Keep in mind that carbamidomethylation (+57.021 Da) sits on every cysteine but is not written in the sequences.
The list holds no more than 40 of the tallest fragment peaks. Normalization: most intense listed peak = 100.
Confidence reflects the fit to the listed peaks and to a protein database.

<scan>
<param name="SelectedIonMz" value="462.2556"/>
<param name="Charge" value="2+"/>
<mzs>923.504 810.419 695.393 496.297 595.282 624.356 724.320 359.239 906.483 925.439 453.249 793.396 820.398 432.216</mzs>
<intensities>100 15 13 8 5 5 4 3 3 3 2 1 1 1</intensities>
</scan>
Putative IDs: {"IDAQHK[Propionyl]R": "probable, 90%"}
Chemical formula: C39H66N14O12 | Monoisotopic mass: 922.4985 Da | Error: -2.0 ppm | Bonds covered: 5 of 6 | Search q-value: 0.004 | Residues the ladder does not order: K6-R7
Peak identities:
- 359.239: y2
- 453.249: parent-18^2
- 496.297: y3
- 624.356: y4
- 695.393: y5
- 793.396: y6-17
- 810.419: y6
- 923.504: parent

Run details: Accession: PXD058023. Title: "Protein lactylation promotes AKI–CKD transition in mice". The sample originates from Mus musculus. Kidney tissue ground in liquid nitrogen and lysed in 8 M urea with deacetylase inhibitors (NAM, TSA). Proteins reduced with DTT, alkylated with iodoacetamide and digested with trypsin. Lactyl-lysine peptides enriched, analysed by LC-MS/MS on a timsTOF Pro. Experimental condition: material: kidney. Digestion protease: trypsin. The instrument was timsTOF Pro. Charge deconvolution was applied to those fragments whose charge was readable.